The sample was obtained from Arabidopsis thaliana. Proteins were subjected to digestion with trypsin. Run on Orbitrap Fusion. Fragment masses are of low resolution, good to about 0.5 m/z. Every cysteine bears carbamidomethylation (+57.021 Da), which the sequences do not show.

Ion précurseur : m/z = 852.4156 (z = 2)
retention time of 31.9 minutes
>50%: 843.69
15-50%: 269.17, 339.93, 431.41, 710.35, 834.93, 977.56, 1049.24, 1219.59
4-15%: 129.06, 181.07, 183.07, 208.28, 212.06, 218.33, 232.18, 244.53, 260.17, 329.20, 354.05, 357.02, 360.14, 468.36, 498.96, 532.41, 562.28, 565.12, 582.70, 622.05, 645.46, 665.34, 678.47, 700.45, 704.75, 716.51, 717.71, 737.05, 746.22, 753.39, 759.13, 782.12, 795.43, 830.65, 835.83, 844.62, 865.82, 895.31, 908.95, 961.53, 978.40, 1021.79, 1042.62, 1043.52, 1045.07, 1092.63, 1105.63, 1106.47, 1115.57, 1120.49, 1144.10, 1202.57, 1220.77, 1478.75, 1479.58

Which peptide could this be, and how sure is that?
#1 QPMQNQFNAITAQGR, 99%

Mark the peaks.
y2 +GR = 232.18, y3 +Q = 360.14, y4 +A = 431.41, y5 +T = 532.41, y6 +I = 645.46, y7 +A = 716.51, y8 +N = 830.65, y9 +F = 977.56, y10 +Q = 1105.63, y11 +N = 1219.59, y13 +MQ = 1478.75, b2-H2O = 208.28, b4-NH3 = 468.36, b6-NH3 = 710.35, b9-NH3 = 1042.62, a3 = 329.20, parent-H2O^2 = 843.69, y9 iso1 = 978.40, y10 iso1 = 1106.47, y11 iso1 = 1220.77, y13 iso1 = 1479.58

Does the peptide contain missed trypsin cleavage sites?
No.

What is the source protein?
Probable pectinesterase/pectinesterase inhibitor 41 (PME41, Q8RXK7), residues 429 to 443 (shared; other genes: 1).

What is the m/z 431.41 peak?
At m/z 431.41: y4, corresponding to the last 4 residues (AQGR), charge 1+.

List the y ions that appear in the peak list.
y2, y3, y4, y5, y6, y7, y8, y9, y10, y11 and y13.